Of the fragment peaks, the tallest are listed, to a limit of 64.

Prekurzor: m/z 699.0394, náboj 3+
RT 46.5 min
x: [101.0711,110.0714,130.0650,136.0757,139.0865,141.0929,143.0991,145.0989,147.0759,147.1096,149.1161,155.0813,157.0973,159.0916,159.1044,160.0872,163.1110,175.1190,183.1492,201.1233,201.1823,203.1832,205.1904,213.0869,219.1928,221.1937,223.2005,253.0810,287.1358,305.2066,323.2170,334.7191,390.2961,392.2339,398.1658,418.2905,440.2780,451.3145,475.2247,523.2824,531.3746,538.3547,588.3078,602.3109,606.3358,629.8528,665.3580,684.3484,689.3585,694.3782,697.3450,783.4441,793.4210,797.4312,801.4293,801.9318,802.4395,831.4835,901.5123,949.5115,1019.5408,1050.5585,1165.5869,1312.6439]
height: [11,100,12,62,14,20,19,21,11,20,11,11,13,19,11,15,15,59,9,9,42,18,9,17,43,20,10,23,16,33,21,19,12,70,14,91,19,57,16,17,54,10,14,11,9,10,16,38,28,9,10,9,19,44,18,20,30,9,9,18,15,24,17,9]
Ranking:
* (itraq8)-IIHDFN(deam)TGVQYVIDR (confidence 0.99)
Modified residues: an iTRAQ 8-plex tag on the N-terminus and deamidation on N6; Chemical formula: C88[13C]7H147N24[15N]O28; Intensity explained: 42%; Bonds covered: 11 of 14; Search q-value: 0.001; Protein match: Apple domain-containing protein (C7M84_019269, A0A3R7LS22); Residues: 148-162; Taxon: Penaeus vannamei; Residues the ladder does not order: Y11-D14
Ions assigned: y1 = 175.1190; y5 = 665.3580; y6 = 793.4210; y8 = 949.5115; y9 = 1050.5585; y10 = 1165.5869; y11 = 1312.6439; b1 = 418.2905; b2 = 531.3746; b3++ = 334.7191; b4++ = 392.2339; b6++ = 523.2824; b8++ = 602.3109; a1 = 390.2961; internal GV = 157.0973; immonium Q = 101.0711; immonium H = 110.0714; immonium Y = 136.0757

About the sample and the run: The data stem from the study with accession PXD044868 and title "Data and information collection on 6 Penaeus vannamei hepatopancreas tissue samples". This one is from Penaeus vannamei. Protein digestion was performed with trypsin. Mass spectrometer used: Q Exactive HF.